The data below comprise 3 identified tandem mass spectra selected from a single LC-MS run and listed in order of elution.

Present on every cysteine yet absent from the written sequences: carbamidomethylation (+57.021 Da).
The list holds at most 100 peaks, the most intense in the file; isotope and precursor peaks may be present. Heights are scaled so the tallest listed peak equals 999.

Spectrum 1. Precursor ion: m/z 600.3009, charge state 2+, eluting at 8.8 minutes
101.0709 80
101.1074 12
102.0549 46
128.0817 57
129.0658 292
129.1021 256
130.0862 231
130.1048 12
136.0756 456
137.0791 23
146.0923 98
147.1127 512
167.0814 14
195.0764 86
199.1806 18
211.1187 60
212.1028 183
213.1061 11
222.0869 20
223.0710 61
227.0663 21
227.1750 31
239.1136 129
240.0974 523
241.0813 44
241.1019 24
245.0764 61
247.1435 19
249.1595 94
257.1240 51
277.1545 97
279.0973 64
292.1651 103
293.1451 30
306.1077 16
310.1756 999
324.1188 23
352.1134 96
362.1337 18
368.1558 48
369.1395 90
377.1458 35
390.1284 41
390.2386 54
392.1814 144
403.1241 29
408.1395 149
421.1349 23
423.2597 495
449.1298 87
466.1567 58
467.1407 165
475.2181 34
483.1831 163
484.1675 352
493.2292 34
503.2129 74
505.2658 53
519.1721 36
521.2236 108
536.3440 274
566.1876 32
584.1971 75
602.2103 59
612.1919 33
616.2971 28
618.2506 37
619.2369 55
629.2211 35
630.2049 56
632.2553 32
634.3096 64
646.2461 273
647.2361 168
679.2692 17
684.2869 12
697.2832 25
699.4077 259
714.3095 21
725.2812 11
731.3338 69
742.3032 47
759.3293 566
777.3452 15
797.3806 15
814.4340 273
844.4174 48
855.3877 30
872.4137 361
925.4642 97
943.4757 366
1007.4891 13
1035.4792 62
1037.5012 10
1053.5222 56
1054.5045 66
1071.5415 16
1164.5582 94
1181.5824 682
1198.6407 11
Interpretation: QQEDYLLYK [high]
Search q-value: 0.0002
Observed mass: 1198.587 Da
Explained peaks: 101.0709 -> a1, 101.1074 -> Imm-K, 102.0549 -> Imm-E, 129.1021 -> y1-H2O, 130.0862 -> y1-NH3, 130.1048 -> y1-H2O M+1, 136.0756 -> Imm-Y, 137.0791 -> Imm-Y M+1, 147.1127 -> y1, 199.1806 -> int. LL-CO, 227.0663 -> int. ED-H2O, 227.1750 -> int. LL, 239.1136 -> b2-H2O, 240.0974 -> b2-NH3, 241.1019 -> b2-NH3 M+1, 245.0764 -> int. ED, 249.1595 -> int. YL-CO, 257.1240 -> b2, 277.1545 -> int. YL, 279.0973 -> int. DY, 292.1651 -> y2-H2O, 310.1756 -> y2, 368.1558 -> b3-H2O, 369.1395 -> b3-NH3, 390.1284 -> int. EDY-H2O, 390.2386 -> int. YLL, 392.1814 -> int. DYL, 408.1395 -> int. EDY, 423.2597 -> y3, 483.1831 -> b4-H2O, 484.1675 -> b4-NH3, 505.2658 -> int. DYLL, 521.2236 -> int. EDYL, 536.3440 -> y4, 646.2461 -> b5-H2O, 647.2361 -> b5-NH3, 699.4077 -> y5, 759.3293 -> b6-H2O, 777.3452 -> b6, 814.4340 -> y6, 872.4137 -> b7-H2O, 925.4642 -> y7-H2O, 943.4757 -> y7, 1035.4792 -> b8-H2O, 1053.5222 -> y8-H2O, 1054.5045 -> y8-NH3, 1071.5415 -> y8

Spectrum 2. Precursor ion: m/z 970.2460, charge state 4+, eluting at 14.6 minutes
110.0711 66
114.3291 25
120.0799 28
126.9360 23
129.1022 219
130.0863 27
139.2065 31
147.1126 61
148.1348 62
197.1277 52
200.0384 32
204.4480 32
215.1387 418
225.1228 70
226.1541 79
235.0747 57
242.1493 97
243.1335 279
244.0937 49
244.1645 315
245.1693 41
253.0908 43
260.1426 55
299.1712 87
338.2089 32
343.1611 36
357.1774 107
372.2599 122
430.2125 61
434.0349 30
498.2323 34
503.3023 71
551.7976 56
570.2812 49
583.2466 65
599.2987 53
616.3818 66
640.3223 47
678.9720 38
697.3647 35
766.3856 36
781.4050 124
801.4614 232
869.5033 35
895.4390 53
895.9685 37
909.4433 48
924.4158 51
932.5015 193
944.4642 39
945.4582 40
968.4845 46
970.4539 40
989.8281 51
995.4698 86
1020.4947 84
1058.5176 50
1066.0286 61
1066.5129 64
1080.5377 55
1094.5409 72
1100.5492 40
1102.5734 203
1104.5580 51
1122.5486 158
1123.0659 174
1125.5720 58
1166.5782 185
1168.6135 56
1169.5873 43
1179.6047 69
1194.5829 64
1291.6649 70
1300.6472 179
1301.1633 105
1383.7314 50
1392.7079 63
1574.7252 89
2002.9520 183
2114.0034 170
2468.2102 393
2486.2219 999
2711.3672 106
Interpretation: EIIQDVTLHDLDVANARPQGGQDILSM[+15.9949]MGQLMKPK [fairly high]
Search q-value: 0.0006
Observed mass: 3876.955 Da
Explained peaks: 110.0711 -> Imm-H, 129.1022 -> y1-H2O, 130.0863 -> y1-NH3, 147.1126 -> y1, 215.1387 -> a2, 225.1228 -> b2-H2O, 226.1541 -> y2-H2O, 235.0747 -> int. SM[+15.9949], 242.1493 -> int. IQ, 243.1335 -> b2, 244.0937 -> int. QD, 244.1645 -> y2, 245.1693 -> y2 M+1, 253.0908 -> int. HD, 260.1426 -> int. MK, 299.1712 -> int. GQL, 338.2089 -> b3-H2O, 343.1611 -> int. QDV, 357.1774 -> int. IQD, 372.2599 -> y3, 430.2125 -> int. MGQL, 503.3023 -> y4, 583.2466 -> int. PQGGQD, 599.2987 -> b5, 616.3818 -> y5, 640.3223 -> y11²⁺, 781.4050 -> b7-H2O, 801.4614 -> y7, 932.5015 -> y8, 1066.0286 -> y19²⁺, 1102.5734 -> y10-CH4SO, 1166.5782 -> y10, 1169.5873 -> b32³⁺, 1291.6649 -> b24-NH3²⁺, 1392.7079 -> b12, 2468.2102 -> b23-H2O, 2486.2219 -> b23

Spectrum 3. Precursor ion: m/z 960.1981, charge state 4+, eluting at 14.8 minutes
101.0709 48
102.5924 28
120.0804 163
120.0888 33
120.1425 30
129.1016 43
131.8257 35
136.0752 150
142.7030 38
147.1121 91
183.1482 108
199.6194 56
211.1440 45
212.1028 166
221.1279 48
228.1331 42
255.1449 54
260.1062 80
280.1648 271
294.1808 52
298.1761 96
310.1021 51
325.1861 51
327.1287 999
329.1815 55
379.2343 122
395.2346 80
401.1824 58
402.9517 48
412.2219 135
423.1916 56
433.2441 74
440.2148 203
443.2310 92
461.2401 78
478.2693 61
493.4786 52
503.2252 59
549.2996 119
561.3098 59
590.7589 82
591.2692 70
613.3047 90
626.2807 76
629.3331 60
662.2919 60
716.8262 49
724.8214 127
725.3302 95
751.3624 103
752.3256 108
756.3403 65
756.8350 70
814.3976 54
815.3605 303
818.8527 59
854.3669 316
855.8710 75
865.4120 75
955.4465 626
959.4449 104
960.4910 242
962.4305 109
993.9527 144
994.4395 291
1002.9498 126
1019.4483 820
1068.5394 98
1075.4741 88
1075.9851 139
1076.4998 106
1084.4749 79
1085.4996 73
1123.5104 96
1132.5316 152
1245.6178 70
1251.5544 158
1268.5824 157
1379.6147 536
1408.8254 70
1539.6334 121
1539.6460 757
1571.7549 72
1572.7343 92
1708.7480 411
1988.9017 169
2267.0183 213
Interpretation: GIFCHHLEEGAQCPAPLSYVPNDLLGFSDAM[+15.9949]TFK [high]
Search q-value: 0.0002
Observed mass: 3836.763 Da
Explained peaks: 101.0709 -> Imm-Q, 120.0804 -> Imm-F, 129.1016 -> y1-H2O, 136.0752 -> Imm-Y, 147.1121 -> y1, 183.1482 -> int. PL-CO, 211.1440 -> int. PL, 212.1028 -> int. PN, 280.1648 -> int. PLS-H2O, 294.1808 -> y2, 298.1761 -> int. PLS, 327.1287 -> int. PND, 379.2343 -> int. PAPL, 395.2346 -> y3, 440.2148 -> int. PNDL, 461.2401 -> int. PLSY, 549.2996 -> y5-CH4SO, 590.7589 -> b10²⁺, 613.3047 -> y5, 626.2807 -> b11²⁺, 751.3624 -> y7-CH4SO, 752.3256 -> b6, 756.3403 -> b20³⁺, 815.3605 -> y7, 818.8527 -> b14²⁺, 854.3669 -> b15²⁺, 865.4120 -> b7, 955.4465 -> y9-CH4SO, 962.4305 -> y8, 993.9527 -> b18-H2O²⁺, 994.4395 -> b8, 1002.9498 -> b18²⁺, 1019.4483 -> y9, 1068.5394 -> y10-CH4SO, 1075.4741 -> b19-H2O²⁺, 1075.9851 -> b19-NH3²⁺, 1084.4749 -> b19²⁺, 1123.5104 -> b9, 1132.5316 -> y10, 1245.6178 -> y11, 1251.5544 -> b11, 1379.6147 -> b12, 1539.6460 -> b13, 1571.7549 -> y14, 2267.0183 -> b20

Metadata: Sample details: material: cells. Cleaved with trypsin. Instrument for these spectra: Orbitrap Fusion Lumos.